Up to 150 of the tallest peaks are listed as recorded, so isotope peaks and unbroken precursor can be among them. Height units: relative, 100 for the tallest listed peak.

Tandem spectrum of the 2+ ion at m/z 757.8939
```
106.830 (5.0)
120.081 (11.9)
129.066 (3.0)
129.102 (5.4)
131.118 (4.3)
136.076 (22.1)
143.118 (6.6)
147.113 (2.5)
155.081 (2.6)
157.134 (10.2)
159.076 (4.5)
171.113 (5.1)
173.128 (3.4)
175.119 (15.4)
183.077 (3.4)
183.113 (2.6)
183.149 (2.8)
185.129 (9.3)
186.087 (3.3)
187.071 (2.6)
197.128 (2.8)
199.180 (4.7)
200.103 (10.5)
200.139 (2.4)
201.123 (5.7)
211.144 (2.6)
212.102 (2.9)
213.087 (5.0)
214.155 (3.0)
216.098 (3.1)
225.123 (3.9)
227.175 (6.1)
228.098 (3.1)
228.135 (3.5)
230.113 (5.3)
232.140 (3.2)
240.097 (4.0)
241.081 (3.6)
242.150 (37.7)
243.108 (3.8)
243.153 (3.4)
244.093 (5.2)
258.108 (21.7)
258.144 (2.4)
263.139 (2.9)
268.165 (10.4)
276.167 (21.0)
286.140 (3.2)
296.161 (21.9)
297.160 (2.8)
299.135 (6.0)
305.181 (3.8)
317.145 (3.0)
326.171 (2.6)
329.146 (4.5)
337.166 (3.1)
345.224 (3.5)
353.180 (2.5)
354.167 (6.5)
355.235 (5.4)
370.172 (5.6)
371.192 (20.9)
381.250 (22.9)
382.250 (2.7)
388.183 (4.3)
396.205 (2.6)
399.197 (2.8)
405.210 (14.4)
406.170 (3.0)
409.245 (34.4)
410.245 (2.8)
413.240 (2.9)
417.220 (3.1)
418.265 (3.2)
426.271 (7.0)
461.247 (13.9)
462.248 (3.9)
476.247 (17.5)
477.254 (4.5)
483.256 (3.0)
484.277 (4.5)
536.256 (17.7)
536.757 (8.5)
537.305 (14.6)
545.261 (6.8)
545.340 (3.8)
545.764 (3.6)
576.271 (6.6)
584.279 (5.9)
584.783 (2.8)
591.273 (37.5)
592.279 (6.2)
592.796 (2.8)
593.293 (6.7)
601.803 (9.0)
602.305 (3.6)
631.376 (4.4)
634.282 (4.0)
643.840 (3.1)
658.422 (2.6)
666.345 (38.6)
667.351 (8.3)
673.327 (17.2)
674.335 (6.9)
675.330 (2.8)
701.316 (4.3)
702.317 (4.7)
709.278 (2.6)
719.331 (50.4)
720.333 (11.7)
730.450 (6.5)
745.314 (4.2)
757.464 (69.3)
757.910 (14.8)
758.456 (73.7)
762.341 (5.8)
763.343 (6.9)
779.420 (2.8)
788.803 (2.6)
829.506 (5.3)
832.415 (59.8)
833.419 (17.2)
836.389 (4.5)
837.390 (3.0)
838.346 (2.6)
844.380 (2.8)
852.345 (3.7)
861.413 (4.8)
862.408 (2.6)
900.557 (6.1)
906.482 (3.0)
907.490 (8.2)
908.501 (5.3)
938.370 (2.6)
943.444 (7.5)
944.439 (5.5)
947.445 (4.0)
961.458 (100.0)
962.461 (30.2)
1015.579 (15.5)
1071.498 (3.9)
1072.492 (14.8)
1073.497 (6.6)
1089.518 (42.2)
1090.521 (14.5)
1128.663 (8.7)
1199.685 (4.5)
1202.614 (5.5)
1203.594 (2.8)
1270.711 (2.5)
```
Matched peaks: [(961.458, "y8"), (832.415, "y7"), (719.331, "y6"), (1089.518, "y9"), (666.345, "b6-17"), (242.150, "LQ internal"), (591.273, "y5"), (409.245, "b4-17"), (962.461, "y8 M+1"), (296.161, "b3-17"), (258.108, "QE internal"), (276.167, "y2"), (371.192, "LQE internal"), (536.256, "y9-18^2"), (476.247, "y4"), (833.419, "y7 M+1"), (175.119, "y1"), (1072.492, "y9-17"), (537.305, "b5-17"), (1090.521, "y9 M+1"), (405.210, "y3"), (720.333, "y6 M+1"), (200.103, "b2"), (157.134, "AI-28 internal"), (185.129, "AI internal"), (601.803, "y10^2"), (536.757, "y9-18^2 M+1"), (667.351, "b6-17 M+1"), (907.490, "b8-17"), (943.444, "y8-18"), (426.271, "b4"), (545.261, "y9^2"), (593.293, "y10-17^2"), (1073.497, "y9-17 M+1"), (592.279, "y5 M+1"), (227.175, "IL internal"), (944.439, "y8-18 M+1"), (355.235, "ILQ internal"), (230.113, "QE-28 internal"), (908.501, "b8-17 M+1"), (244.093, "QD internal"), (199.180, "IL-28 internal"), (484.277, "ILQE internal"), (477.254, "y4 M+1"), (159.076, "DA-28 internal"), (701.316, "y6-18"), (388.183, "y3-17"), (240.097, "QE-18 internal"), (1071.498, "y9-18"), (602.305, "y10^2 M+1"), (545.764, "y9^2 M+1"), (183.077, "b2-17"), (243.153, "LQ internal M+1"), (216.098, "QD-28 internal"), (214.155, "LQ-28 internal"), (410.245, "b4-17 M+1"), (592.796, "y10-18^2"), (187.071, "DA internal"), (353.180, "LQE-18 internal")]
Assignment: QAILQELQDAETR
Probability: 99%
Alternative assignments: nothing close
Molecular formula: C63H107N19O24; Intensity explained: 59%; Bonds covered: 11 of 12; Observed mass: 1513.773 Da; Stretches of unproven order: Q1-A2

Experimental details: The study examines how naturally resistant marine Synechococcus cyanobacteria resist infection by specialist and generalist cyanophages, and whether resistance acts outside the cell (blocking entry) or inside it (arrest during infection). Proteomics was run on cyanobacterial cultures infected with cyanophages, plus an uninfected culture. The peptides come from proteins digested with trypsin. Data were collected with HCD fragmentation on Q Exactive.